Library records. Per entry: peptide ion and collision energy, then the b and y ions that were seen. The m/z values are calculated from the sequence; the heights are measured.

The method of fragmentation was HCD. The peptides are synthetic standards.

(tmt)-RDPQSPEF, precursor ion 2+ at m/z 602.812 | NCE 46
BEGIN PEAKS
166.086 ... 0.356 = y1
295.129 ... 0.172 = y2
363.708 ... 0.345 = b4++
386.271 ... 0.632 = b1
392.182 ... 0.437 = y3
407.224 ... 0.138 = b5++
455.751 ... 0.080 = b6++
479.214 ... 0.080 = y4
501.298 ... 1.000 = b2
598.351 ... 0.747 = b3
726.410 ... 0.322 = b4
813.442 ... 0.080 = b5
END PEAKS

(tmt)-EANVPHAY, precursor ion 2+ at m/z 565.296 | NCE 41
BEGIN PEAKS
182.081 ... 0.030 = y1
359.213 ... 0.060 = b1
390.177 ... 0.040 = y3
430.250 ... 0.100 = b2
439.240 ... 0.030 = b6++
487.230 ... 0.020 = y4
544.293 ... 1.000 = b3
643.361 ... 0.810 = b4
740.414 ... 0.020 = b5
END PEAKS

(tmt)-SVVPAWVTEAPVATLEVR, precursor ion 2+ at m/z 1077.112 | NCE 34
BEGIN PEAKS
175.119 ... 0.070 = y1
274.187 ... 0.120 = y2
317.202 ... 0.190 = b1
403.230 ... 0.010 = y3
416.271 ... 0.670 = b2
515.339 ... 1.000 = b3
612.392 ... 0.020 = b4
617.362 ... 0.020 = y5
683.429 ... 0.100 = b5
688.399 ... 0.020 = y6
869.508 ... 0.070 = b6
884.520 ... 0.090 = y8
955.557 ... 0.110 = y9
968.577 ... 0.050 = b7
1069.624 ... 0.020 = b8
1084.600 ... 0.040 = y10
1185.647 ... 0.100 = y11
1198.667 ... 0.030 = b9
1269.704 ... 0.040 = b10
1284.716 ... 0.070 = y12
1470.795 ... 0.040 = y13
1541.832 ... 0.010 = y14
1638.885 ... 0.240 = y15
1737.953 ... 0.020 = y16
END PEAKS

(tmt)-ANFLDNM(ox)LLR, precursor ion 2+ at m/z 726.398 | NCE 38
BEGIN PEAKS
175.119 ... 0.759 = y1
288.203 ... 0.096 = y2
301.207 ... 0.385 = b1
401.287 ... 0.133 = y3
415.250 ... 0.325 = b2
562.319 ... 0.398 = b3
662.365 ... 0.145 = y5
675.403 ... 0.301 = b4
790.430 ... 1.000 = b5
890.476 ... 0.024 = y7
904.473 ... 0.374 = b6
1051.508 ... 0.060 = b7
1151.588 ... 0.012 = y9
1164.592 ... 0.024 = b8
1277.676 ... 0.024 = b9
END PEAKS

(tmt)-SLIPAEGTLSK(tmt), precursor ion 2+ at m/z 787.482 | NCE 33
BEGIN PEAKS
317.202 ... 0.150 = b1
376.276 ... 0.100 = y1
430.286 ... 0.610 = b2
463.308 ... 0.130 = y2
516.300 ... 0.040 = y8++
543.370 ... 1.000 = b3
572.842 ... 0.010 = y9++
576.392 ... 0.060 = y3
640.423 ... 0.010 = b4
677.440 ... 0.030 = y4
711.460 ... 0.040 = b5
734.461 ... 0.150 = y5
840.503 ... 0.070 = b6
863.504 ... 0.060 = y6
897.524 ... 0.010 = b7
934.541 ... 0.040 = y7
998.572 ... 0.020 = b8
1031.593 ... 0.860 = y8
1111.656 ... 0.020 = b9
1144.677 ... 0.070 = y9
1198.688 ... 0.010 = b10
1257.762 ... 0.030 = y10
END PEAKS

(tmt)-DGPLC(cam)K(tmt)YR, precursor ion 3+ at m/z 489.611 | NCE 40
BEGIN PEAKS
175.119 ... 0.720 = y1
338.182 ... 0.090 = y2
345.197 ... 0.400 = b1
348.224 ... 0.030 = y3++
402.219 ... 1.000 = b2
499.271 ... 0.080 = b3
533.307 ... 0.080 = y6++
561.818 ... 0.750 = y7++
565.326 ... 0.170 = b6++
612.355 ... 0.320 = b4
695.440 ... 0.030 = y3
772.386 ... 0.070 = b5
855.471 ... 0.040 = y4
1065.608 ... 0.030 = y6
END PEAKS

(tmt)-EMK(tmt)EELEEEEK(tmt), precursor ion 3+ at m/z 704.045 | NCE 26
BEGIN PEAKS
359.213 ... 0.180 = b1
376.276 ... 0.380 = y1
424.259 ... 0.110 = b3++
488.781 ... 0.380 = b4++
490.253 ... 0.050 = b2
505.318 ... 0.330 = y2
553.302 ... 1.000 = b5++
609.844 ... 0.610 = b6++
634.361 ... 0.360 = y3
674.365 ... 0.980 = b7++
738.886 ... 0.740 = b8++
763.404 ... 0.470 = y4
803.408 ... 0.500 = b9++
867.929 ... 0.380 = b10++
876.461 ... 0.310 = y10++
892.446 ... 0.270 = y5
1005.530 ... 0.240 = y6
1218.680 ... 0.030 = b6
1263.615 ... 0.050 = y8
END PEAKS